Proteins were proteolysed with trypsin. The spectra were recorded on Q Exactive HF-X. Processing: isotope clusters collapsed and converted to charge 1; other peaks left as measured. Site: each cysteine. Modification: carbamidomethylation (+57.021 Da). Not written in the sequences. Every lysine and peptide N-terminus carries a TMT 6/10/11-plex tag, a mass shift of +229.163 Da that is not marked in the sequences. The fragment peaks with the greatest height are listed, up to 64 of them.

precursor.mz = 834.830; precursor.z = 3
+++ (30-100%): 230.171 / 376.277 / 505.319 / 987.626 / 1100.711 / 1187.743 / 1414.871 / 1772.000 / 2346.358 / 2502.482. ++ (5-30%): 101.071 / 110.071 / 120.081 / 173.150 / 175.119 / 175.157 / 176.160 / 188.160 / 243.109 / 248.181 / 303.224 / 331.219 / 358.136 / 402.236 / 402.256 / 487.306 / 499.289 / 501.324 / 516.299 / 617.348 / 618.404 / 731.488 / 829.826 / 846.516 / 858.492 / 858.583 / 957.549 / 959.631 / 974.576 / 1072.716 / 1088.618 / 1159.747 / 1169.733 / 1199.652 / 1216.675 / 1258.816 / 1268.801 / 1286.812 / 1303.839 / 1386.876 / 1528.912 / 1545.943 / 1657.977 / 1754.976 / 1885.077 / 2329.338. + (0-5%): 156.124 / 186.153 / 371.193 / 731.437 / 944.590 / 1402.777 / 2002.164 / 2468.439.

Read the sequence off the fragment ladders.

The precursor at m/z 834.830 with charge 3+ has a neutral mass of 2501.468 Da.

y series, read from the C-terminus, starting from water plus a proton (19.018):
y1 376.277: +357.259 = K(+229.16)
y2 505.319: +129.042 = E
y3 618.404: +113.085 = L/I
y4 731.488: +113.084 = L/I
y5 846.516: +115.028 = D
y6 974.576: +128.060 = Q
y7 1088.618: +114.042 = N
y8 1216.675: +128.057 = Q
y10 1402.777: +186.102 = a gap that may be S + V (this step gives no order)
y(n) 2002.164: +599.387 = residues left unassigned
MH+ minus the last y ion: 500.31 = residues left unassigned

b series, read from the N-terminus, beginning at a proton (1.007):
b1 331.219: +330.212 = T with the terminal +229.16
b2 402.256: +71.037 = A
b3 501.324: +99.068 = V
b4 858.583: +357.259 = K(+229.16)
b5 987.626: +129.043 = E
b6 1100.711: +113.085 = L/I
b7 1187.743: +87.032 = S
b8 1286.812: +99.069 = V
b9 1414.871: +128.059 = Q
b10 1528.912: +114.041 = N
b12 1772.000: +243.088 = a gap that may be D + Q, or E + N, or G + W (this step gives no order)
b13 1885.077: +113.077 = L/I
From the last b ion up to MH+ less water: 599.39 = residues left unassigned

TAVKELSVQNQDLIEK is the matched peptide, and its calculated mass is 2501.467 Da. Caveat: nothing in these steps tells L from I.

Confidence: very high
Fragment assignments:
imm(Q): 101.071
cleaved tag: 230.171
int(QN): 243.109
a1: 303.224
b1: 331.219
int(NQD): 358.136
y1: 376.277
b2: 402.256
y2-H2O: 487.306
b3: 501.324
y2: 505.319
y3: 618.404
y4: 731.488
y5: 846.516
b4: 858.583
y6-NH3: 957.549
a5: 959.631
y6: 974.576
b5: 987.626
a6: 1072.716
y7: 1088.618
b6: 1100.711
a7: 1159.747
b7-H2O: 1169.733
b7: 1187.743
y8-NH3: 1199.652
y8: 1216.675
a8: 1258.816
b8-H2O: 1268.801
b8: 1286.812
a9: 1386.876
y10: 1402.777
b9: 1414.871
b10: 1528.912
b12-NH3: 1754.976
b12: 1772.000
b13: 1885.077
y13: 2002.164
precursor: 2502.482